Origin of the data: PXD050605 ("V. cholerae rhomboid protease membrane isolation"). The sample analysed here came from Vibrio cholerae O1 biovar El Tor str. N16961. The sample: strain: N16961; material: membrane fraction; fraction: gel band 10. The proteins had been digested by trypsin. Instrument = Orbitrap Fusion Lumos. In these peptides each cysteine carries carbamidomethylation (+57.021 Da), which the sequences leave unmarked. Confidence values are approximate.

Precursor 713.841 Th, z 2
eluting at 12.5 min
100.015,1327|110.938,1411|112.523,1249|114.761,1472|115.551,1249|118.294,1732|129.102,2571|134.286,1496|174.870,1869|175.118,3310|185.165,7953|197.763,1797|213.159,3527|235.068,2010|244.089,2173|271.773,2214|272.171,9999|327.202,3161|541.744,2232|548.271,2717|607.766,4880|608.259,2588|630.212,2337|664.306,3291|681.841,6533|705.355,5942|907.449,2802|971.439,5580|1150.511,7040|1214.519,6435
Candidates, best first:
- VINESDM[Oxidation]HNVPR (99%)
Modifications: oxidation on M7; Formula: C58H95N19O21S; Calculated monoisotopic mass: 1425.6671 Da; Bonds covered: 6 of 11; From protein: DNA-binding transcriptional regulator BolA (bolA, Q9KPS0); Position in protein: 21-32; Measured neutral mass: 1425.667 Da
Peak identities: 272.171: y2, 185.165: a2, 681.841: prec-CH4SO++, 1214.519: y10, 971.439: y8, 607.766: y10++, 213.159: b2, 175.118: y1, 664.306: y11++, 327.202: b3